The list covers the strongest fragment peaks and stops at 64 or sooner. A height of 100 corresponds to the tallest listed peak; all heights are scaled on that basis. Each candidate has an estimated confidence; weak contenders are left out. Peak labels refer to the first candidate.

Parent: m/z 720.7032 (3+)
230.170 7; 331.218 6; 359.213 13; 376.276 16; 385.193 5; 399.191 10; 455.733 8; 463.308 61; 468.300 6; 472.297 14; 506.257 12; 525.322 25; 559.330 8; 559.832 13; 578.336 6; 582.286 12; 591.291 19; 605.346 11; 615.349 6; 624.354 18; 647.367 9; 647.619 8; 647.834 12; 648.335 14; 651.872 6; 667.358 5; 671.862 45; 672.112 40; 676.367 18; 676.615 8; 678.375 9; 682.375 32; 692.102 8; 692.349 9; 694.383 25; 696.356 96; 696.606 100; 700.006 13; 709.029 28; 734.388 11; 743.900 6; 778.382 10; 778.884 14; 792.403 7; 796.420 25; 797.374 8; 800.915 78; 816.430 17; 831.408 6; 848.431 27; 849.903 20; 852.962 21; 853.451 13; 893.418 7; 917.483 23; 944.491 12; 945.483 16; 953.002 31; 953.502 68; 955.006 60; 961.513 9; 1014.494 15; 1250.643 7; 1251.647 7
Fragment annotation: 376.276 [y1]; 605.346 [y3]; 734.388 [y4]; 848.431 [y5]; 961.513 [y6]; 1250.643 [y9]; 797.374 [b5]; 399.191 [b5^2]; 455.733 [b6^2]; 506.257 [b7^2]; 778.382 [b12^2]; 831.408 [y5-NH3]; 944.491 [y6-NH3]; 591.291 [b9-H2O^2]; 647.834 [b10-H2O^2]; 230.170 [cleaved tag]; 648.335 [b10-H2O^2 M+1]; 778.884 [b12^2 M+1]; 1251.647 [y9 M+1]
Suggested sequence: [+229.1629]-NDNSHITSTLNENDK[+229.1629]
Confidence: almost certain, 99%
Runners-up: none close
Modifications: a TMT 6/10/11-plex tag on the N-terminus and a TMT 6/10/11-plex tag on K15 | Formula: C83[13C]8H148N24[15N]2O34 | Monoisotopic mass: 2159.0860 Da | Matched intensity: 17% | Bond coverage: 8 of 14 | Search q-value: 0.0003 | Source protein: P-type Ca(2+) transporter (PF3D7_0106300, Q76NN8) | Residues: 594-608 | Species: Plasmodium falciparum | Residues whose order the peaks leave open: N1-H5, S8-T9, N13-D14

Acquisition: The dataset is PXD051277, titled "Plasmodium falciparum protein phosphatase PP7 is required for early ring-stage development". The sample analysed here came from Plasmodium falciparum 3D7. Conditions of this sample: strain: 3D7 DiCre PP7-HA:loxP; material: schizonts (saponin-lysed parasite pellet); medium: RPMI 1640 with Albumax II in human erythrocytes; extract: SMOAC phosphopeptide enrichment, basic reversed-phase fractionation; tmt channels: vehicle (DMSO) vs rapamycin-induced PP7 disruption, 5 each; fraction: fraction 4. Protein digestion was performed with trypsin. MS2 spectra: CID, acquired on Orbitrap Eclipse.